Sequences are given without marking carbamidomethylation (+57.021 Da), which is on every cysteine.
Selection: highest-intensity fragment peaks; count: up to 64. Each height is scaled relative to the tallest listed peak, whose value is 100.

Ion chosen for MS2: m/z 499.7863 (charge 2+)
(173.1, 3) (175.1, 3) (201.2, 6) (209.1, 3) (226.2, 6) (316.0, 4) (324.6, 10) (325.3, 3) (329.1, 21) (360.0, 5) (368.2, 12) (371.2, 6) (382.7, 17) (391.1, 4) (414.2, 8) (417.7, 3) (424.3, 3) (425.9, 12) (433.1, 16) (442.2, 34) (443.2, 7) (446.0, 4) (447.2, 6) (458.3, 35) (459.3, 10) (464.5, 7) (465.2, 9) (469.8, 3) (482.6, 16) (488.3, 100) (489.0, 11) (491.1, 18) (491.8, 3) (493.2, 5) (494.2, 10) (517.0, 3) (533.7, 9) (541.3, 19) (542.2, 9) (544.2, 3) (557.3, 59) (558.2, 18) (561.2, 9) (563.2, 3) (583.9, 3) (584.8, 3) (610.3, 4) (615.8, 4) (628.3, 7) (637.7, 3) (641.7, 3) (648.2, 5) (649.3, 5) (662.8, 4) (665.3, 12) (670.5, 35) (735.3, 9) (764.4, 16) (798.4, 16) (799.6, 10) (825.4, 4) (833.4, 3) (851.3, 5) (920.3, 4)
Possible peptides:
- AEGAIVSPVR | almost certain, 99%
PTMs: none; Elemental formula: C43H75N13O14; Calculated monoisotopic mass: 997.5556 Da; Mass error: +2.4 ppm; Intensity explained: 45%; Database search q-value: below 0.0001; Precursor neutral mass: 997.558 Da; Residues the ladder does not order: A1-E2, G3-A4, P8-V9
Fragment assignments: [(173.1, "a2"), (175.1, "y1"), (201.2, "b2"), (329.1, "b4"), (371.2, "y3"), (414.2, "a5"), (424.3, "b5-18"), (442.2, "b5"), (443.2, "b5 M+1"), (458.3, "y4"), (459.3, "y4 M+1"), (491.1, "parent-18(2+)"), (541.3, "b6"), (542.2, "b6 M+1"), (557.3, "y5"), (558.2, "y5 M+1"), (610.3, "b7-18"), (628.3, "b7"), (670.5, "y6"), (798.4, "y8")]

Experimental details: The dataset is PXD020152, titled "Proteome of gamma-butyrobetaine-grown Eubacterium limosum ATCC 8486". Sample from Eubacterium limosum. The digestion used trypsin. The experiment used Orbitrap Fusion as its mass spectrometer. Fragment tolerance: 0.5 m/z.